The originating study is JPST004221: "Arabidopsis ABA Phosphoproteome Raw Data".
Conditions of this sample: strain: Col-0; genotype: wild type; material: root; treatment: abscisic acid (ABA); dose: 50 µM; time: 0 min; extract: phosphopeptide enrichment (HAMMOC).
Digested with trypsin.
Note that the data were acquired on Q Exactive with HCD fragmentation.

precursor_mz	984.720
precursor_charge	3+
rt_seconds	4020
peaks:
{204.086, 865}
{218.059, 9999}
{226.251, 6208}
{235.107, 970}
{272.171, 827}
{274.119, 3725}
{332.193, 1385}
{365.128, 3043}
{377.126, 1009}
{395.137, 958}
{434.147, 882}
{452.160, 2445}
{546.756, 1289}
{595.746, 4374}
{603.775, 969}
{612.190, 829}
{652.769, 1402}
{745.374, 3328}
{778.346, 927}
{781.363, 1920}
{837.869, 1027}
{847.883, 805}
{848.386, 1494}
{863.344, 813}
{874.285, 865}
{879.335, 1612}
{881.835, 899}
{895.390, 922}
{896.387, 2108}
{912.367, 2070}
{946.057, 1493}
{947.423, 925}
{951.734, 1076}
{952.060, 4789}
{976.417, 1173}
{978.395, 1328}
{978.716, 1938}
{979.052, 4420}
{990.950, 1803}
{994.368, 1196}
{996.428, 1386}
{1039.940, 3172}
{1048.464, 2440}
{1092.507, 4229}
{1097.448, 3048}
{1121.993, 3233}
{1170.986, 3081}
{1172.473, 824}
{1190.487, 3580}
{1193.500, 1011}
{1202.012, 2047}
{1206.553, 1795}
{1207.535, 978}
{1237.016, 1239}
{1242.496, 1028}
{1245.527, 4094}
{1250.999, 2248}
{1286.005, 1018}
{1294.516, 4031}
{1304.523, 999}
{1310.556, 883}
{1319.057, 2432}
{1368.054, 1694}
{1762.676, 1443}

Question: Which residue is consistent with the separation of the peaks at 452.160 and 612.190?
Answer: Taking the difference yields 160.030, in agreement with cysteine (C) with carbamidomethylation, residue mass 160.031.

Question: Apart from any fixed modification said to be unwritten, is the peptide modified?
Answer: Yes, list carbamidomethylation on C2, carbamidomethylation on C5 and phosphorylation on S20.

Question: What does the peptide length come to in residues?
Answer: The peptide is 25 residues long.

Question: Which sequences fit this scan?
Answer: GC(+57.02)FSC(+57.02)FDSSDDEKLNPVDES(+79.97)NHGQK
How sure: 0.99

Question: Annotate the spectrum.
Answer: 218.059 (b2) | 952.060 (parent-H3PO4+++) | 979.052 (parent-NH3+++) | 595.746 (y10++) | 1092.507 (y10-H3PO4) | 1245.527 (y22-H3PO4++) | 1294.516 (y22++) | 1190.487 (y10) | 1121.993 (y20-H3PO4++) | 1039.940 (y18++) | 1170.986 (y20++) | 1097.448 (y19++) | 365.128 (b3) | 452.160 (b4) | 1048.464 (y19-H3PO4++) | 1319.057 (y23-H3PO4++) | 1250.999 (y21++) | 896.387 (y8-H3PO4) | 912.367 (y23+++) | 1202.012 (y21-H3PO4++) | 978.716 (parent-H2O+++) | 781.363 (y7-H3PO4) | 990.950 (y18-H3PO4++) | 1206.553 (y11-H3PO4) | 1368.054 (y23++) | 879.335 (y7) | 1762.676 (b15) | 652.769 (y11++) | 996.428 (y17++) | 332.193 (y3) | 546.756 (y10-H3PO4++) | 994.368 (y8) | 1242.496 (y21-NH3++) | 837.869 (y14++) | 1286.005 (y22-NH3++) | 377.126 (int. C(+57.02)FS-H2O) | 1304.523 (y11) | 235.107 (int. FS) | 603.775 (y11-H3PO4++) | 395.137 (int. C(+57.02)FS) | 947.423 (y17-H3PO4++) | 895.390 (y15++) | 881.835 (b15++) | 434.147 (b4-H2O) | 874.285 (b7) | 612.190 (b5) | 1172.473 (y10-H2O) | 863.344 (y22+++)